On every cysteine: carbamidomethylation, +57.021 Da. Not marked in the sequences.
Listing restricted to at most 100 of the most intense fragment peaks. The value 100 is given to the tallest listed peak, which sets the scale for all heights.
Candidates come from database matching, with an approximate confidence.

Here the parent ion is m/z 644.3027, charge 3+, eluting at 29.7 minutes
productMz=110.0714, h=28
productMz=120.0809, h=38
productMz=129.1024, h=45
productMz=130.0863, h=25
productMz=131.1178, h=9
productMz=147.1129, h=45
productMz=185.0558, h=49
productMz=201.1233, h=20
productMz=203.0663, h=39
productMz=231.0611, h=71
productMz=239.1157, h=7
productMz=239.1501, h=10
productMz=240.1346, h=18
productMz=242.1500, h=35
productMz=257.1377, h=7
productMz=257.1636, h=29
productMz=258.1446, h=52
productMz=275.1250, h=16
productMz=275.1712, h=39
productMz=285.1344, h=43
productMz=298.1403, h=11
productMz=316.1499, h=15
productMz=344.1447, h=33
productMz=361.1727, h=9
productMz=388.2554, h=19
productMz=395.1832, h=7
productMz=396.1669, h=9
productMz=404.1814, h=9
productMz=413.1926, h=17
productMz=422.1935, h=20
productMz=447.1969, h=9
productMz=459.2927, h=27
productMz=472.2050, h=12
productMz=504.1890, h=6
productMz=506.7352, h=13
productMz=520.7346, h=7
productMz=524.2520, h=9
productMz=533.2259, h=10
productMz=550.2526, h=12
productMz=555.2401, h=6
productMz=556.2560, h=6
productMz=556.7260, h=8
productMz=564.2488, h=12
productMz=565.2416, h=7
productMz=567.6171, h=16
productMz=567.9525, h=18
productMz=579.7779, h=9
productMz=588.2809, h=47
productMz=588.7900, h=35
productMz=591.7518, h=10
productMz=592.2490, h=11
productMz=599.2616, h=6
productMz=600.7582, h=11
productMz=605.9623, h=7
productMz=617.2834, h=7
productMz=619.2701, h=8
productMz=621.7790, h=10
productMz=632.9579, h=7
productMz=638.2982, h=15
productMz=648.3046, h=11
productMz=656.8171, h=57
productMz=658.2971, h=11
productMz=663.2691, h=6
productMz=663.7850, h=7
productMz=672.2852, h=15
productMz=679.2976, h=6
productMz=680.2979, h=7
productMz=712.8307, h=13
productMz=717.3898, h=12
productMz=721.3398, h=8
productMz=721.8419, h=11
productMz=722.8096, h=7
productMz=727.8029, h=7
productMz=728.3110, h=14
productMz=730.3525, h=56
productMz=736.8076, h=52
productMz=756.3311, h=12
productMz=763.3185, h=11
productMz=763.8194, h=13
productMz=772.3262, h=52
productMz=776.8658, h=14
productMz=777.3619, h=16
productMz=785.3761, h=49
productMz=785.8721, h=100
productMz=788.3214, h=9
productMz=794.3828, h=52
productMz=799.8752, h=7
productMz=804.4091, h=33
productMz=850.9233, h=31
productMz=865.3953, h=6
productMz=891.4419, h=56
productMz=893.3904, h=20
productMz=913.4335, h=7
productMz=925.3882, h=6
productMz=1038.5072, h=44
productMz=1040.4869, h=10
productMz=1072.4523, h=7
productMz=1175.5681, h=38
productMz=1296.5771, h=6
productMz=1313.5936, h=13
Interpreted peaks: 110.0714 is imm(H) | 120.0809 is imm(F) | 129.1024 is y1-H2O | 130.0863 is y1-NH3 | 147.1129 is y1 | 203.0663 is a2 | 231.0611 is b2 | 242.1500 is int(IQ) | 257.1377 is int(FH-CO) | 258.1446 is y2-NH3 | 275.1250 is int(HH) | 275.1712 is y2 | 285.1344 is int(FH) | 316.1499 is a3 | 344.1447 is b3 | 388.2554 is y3 | 413.1926 is int(QFH) | 422.1935 is int(FHH) | 447.1969 is b7++ | 459.2927 is y4 | 472.2050 is b4 | 520.7346 is b8++ | 550.2526 is int(QFHH) | 555.2401 is b9-H2O++ | 564.2488 is b9++ | 567.6171 is y14+++ | 567.9525 is y14+++ M+1 | 579.7779 is y10-NH3++ | 605.9623 is y15+++ | 619.2701 is b5 | 638.2982 is precursor-H2O+++ | 648.3046 is y11-NH3++ | 656.8171 is y11++ | 672.2852 is b11++ | 721.3398 is y12-H2O++ | 721.8419 is y12-NH3++ | 727.8029 is b12-H2O++ | 730.3525 is y12++ | 736.8076 is b12++ | 756.3311 is b6 | 763.3185 is b13-H2O++ | 763.8194 is b13-NH3++ | 772.3262 is b13++ | 785.3761 is y13-H2O++ | 785.8721 is y13-NH3++ | 794.3828 is y13++ | 804.4091 is y7 | 850.9233 is y14++ | 865.3953 is a7 | 891.4419 is y8 | 893.3904 is b7 | 1038.5072 is y9 | 1175.5681 is y10
Candidates, best first:
1. DDIQFHHFSSEEALQK | 99%
Mods: none | Chemical formula: C85H123N23O29 | Monoisotopic mass: 1929.8857 Da | Mass error: +0.3 ppm | Bond coverage: 14 of 15 | Precursor neutral mass: 1929.886 Da | Stretches of unproven order: S10-E11

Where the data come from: Note that fragmentation was by HCD. Material: synthetic peptides.